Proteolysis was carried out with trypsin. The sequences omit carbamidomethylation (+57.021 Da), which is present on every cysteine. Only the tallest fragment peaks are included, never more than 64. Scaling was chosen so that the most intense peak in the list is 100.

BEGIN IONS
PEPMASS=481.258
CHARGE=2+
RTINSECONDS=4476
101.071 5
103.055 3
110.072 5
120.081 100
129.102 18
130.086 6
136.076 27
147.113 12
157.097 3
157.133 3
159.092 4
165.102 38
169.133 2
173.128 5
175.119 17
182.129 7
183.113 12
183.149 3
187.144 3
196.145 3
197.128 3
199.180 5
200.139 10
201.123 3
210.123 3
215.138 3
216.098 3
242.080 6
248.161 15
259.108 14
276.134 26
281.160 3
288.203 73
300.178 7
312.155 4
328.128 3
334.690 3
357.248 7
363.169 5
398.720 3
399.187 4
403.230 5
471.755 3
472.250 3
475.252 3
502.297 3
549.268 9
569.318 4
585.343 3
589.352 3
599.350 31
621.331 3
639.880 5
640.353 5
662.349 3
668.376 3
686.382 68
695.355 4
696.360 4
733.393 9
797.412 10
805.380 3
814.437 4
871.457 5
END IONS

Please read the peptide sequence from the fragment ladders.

The uncharged mass of the precursor at m/z 481.258 (2+) is 960.501 Da.

y ions: C-terminus first, starting mass water plus a proton (19.018):
y1 175.119: +156.101 = R
y2 288.203: +113.084 = L/I
y3 403.230: +115.027 = D
y4 502.297: +99.067 = V
y5 599.350: +97.053 = P
y6 686.382: +87.032 = S
y7 814.437: +128.055 = Q
From the last y ion up to MH+: 147.07 = F

b series, N-terminal residue first, counted from a proton (1.007):
b2 276.134: +275.127 = a gap, perhaps F + Q, or K + M(+15.99)
b3 363.169: +87.035 = S

Spectrum assigned to FQSPVDIR (calc. 960.503 Da). The masses do not tell L from I, so that choice is not read from the ladders.

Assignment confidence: very high
Peaks accounted for:
101.07	immonium Q
120.08	immonium F
169.13	internal PV-28
175.12	y(1)
197.13	internal PV
216.10	internal QS
259.11	b(2)-17
276.13	b(2)
288.20	y(2)
300.18	y(5)^2
312.16	internal PVD
334.69	y(6)-18^2
363.17	b(3)
398.72	y(7)-18^2
399.19	internal SPVD
403.23	y(3)
472.25	p-18^2
502.30	y(4)
599.35	y(5)
668.38	y(6)-18
686.38	y(6)
797.41	y(7)-17
814.44	y(7)